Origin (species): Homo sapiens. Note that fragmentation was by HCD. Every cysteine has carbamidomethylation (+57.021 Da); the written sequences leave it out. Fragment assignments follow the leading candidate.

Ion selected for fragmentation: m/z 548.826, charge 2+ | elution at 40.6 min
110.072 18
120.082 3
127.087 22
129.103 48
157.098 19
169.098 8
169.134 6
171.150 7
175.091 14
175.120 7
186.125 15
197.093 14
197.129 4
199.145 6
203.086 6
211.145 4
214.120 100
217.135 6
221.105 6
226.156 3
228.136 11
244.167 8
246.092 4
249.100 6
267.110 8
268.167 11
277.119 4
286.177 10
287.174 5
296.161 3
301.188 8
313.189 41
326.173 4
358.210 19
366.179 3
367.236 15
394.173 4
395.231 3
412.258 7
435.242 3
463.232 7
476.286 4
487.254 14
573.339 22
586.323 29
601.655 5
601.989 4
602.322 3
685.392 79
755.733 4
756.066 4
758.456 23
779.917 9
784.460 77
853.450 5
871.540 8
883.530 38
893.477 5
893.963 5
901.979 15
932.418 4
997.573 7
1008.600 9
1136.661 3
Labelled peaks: 244.167 (y2 +PK), 301.188 (y3 +G), 358.210 (y4 +G), 487.254 (y5 +E), 586.323 (y6 +V), 685.392 (y7 +V), 784.460 (y8 +V), 883.530 (y9 +V), 997.573 (y10 +N), 214.120 (b2 +VN), 313.189 (b3 +V), 412.258 (b4 +V), 129.103 (y1-18), 226.156 (y2-18), 197.093 (b2-17), 296.161 (b3-17), 395.231 (b4-17), 186.125 (a2), 171.150 (int VV-28), 199.145 (int VV)
Best candidate: VNVVVVEGGPK
Confidence: secure
Other possibilities: none in contention
Mods: none
Formula: C49H85N13O15
Matched intensity: 60%
Observed mass: 1095.637 Da
Residues the ladder does not order: P10-K11